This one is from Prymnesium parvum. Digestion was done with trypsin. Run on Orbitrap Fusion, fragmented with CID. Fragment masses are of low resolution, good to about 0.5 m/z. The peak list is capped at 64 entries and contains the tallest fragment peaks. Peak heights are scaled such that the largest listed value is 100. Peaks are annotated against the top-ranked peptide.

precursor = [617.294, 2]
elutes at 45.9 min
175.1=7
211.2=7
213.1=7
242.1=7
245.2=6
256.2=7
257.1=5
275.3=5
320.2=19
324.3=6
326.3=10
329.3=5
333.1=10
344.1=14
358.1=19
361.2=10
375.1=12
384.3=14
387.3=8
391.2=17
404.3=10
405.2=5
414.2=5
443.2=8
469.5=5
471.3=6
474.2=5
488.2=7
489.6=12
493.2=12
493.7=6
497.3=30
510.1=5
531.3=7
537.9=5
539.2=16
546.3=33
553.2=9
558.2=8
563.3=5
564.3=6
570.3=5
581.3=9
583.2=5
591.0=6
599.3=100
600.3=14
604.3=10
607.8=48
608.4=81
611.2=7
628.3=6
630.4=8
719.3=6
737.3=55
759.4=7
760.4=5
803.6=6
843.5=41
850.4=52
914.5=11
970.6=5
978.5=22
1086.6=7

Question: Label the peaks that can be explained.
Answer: 175.1 = y1 +R | 333.1 = y3 +GT | 493.2 = y4 +C(+57.02) | 737.3 = y6 +DE | 850.4 = y7 +L | 978.5 = y8 +Q | 489.6 = y8++ | 546.3 = y9++ +I | 256.2 = b3 +AAI | 384.3 = b4 +Q | 497.3 = b5 +L | 604.3 = y5-H2O | 719.3 = y6-H2O | 608.4 = precursor-H2O++

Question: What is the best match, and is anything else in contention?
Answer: AAIQLDEC(+57.02)GTR
Confidence: almost certain

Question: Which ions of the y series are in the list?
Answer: y1, y3, y4, y6, y7, y8 and y9.

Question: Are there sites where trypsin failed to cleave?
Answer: None were missed.

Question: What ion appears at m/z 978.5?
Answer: The ion y8 gives the peak at m/z 978.5; it corresponds to the last 8 residues (QLDECGTR), charge 1+.